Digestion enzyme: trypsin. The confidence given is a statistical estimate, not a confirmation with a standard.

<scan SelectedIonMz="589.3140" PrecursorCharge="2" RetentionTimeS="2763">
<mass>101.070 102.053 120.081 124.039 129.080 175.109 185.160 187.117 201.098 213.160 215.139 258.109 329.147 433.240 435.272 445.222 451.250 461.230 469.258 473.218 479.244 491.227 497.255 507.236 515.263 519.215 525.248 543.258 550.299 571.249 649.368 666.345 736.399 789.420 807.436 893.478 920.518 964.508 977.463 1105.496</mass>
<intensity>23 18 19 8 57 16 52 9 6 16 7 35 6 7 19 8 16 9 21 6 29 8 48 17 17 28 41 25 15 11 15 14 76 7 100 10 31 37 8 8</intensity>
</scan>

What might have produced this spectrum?
* GAELASVDFLR (0.99)

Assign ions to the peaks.
101.070  a2
120.081  immonium F
258.109  b3
435.272  y3
550.299  y4
649.368  y5
736.399  y6
789.420  y7-H2O
807.436  y7
920.518  y8

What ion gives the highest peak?
m/z 807.436 = y7; the last 7 residues (ASVDFLR), charge 1+.

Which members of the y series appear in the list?
y3, y4, y5, y6, y7 and y8.

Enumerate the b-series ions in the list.
b3.

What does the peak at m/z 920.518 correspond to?
m/z 920.518 represents y8, namely the last 8 residues (LASVDFLR), charge 1+.